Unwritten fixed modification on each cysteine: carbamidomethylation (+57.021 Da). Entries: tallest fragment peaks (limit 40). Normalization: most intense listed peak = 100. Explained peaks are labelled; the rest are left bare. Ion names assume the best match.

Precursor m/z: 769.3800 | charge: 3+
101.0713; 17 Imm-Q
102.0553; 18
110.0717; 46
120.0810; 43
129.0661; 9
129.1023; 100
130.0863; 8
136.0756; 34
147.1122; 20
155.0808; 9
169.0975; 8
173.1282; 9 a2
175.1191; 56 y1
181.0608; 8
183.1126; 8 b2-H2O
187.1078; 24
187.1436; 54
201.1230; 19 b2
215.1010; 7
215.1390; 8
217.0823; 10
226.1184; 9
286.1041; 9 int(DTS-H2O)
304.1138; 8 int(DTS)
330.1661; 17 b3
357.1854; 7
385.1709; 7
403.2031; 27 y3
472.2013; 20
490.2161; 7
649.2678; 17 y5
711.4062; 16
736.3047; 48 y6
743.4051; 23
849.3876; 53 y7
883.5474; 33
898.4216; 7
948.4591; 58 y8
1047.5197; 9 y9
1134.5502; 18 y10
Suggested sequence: LSQ[+0.9840]LQTQVGDTSVVLSMDNNR [90%]
Modifications: deamidation on Q3 | Formula: C94H160N28O37S | Precursor mass error: -1.7 ppm | Backbone bonds with an ion: 10 of 20

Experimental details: The sample comes from Homo sapiens. Cells stimulated with interleukin 1-beta, fractionated into cytoplasmic protein fraction, digested for bottom-up proteomics; data-dependent acquisition on a Q Exactive orbitrap, MaxQuant label-free quantification. Fragmented using HCD.